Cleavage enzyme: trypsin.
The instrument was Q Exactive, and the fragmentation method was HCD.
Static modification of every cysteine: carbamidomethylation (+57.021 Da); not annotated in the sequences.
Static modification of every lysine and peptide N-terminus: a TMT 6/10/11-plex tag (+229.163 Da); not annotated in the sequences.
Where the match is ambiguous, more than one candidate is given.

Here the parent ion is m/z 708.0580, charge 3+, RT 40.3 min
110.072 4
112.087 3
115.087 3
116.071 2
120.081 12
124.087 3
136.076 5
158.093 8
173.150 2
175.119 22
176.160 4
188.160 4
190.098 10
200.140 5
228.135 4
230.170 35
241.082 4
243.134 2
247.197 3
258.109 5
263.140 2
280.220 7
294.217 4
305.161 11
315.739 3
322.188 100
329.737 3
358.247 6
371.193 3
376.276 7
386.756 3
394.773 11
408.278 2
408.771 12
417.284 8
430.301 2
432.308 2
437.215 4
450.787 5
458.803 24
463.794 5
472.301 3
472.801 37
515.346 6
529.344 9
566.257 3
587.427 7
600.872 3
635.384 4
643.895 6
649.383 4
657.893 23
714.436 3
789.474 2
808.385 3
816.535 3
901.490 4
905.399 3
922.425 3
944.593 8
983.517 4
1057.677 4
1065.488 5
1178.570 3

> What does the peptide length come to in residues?
Length: 14 residues.

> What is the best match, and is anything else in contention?
KAGTQIE[+14.0157]NIEEDFR
P(correct): 90%

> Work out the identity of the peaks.
y1 +R: 175.119
y2 +F: 322.188
y3 +D: 437.215
y4 +E: 566.257
y6 +IE: 808.385
y7 +N: 922.425
y8 +E[+14.0157]: 1065.488
y9 +I: 1178.570
b1 +K: 587.427
b1^2+: 294.217
b2^2+ +A: 329.737
b3^2+ +G: 358.247
b4 +T: 816.535
b4^2+: 408.771
b5 +Q: 944.593
b5^2+: 472.801
b6 +I: 1057.677
b6^2+: 529.344
b7^2+ +E[+14.0157]: 600.872
b8^2+ +N: 657.893
b9^2+ +I: 714.436
y1-NH3: 158.093
y2-NH3: 305.161
y7-NH3: 905.399
b5-H2O^2+: 463.794
b8-NH3^2+: 649.383
int(NI-CO): 200.140
int(NI): 228.135
int(IE): 243.134
int(E[+14.0157]N): 258.109
int(IE[+14.0157]N): 371.193
imm. R-NH3: 112.087
imm. F: 120.081
intact tag: 230.170

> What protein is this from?
Alpha-actinin-1 (Actn1, Q7TPR4), residues 47 to 60; it is shared, with other genes numbering 2.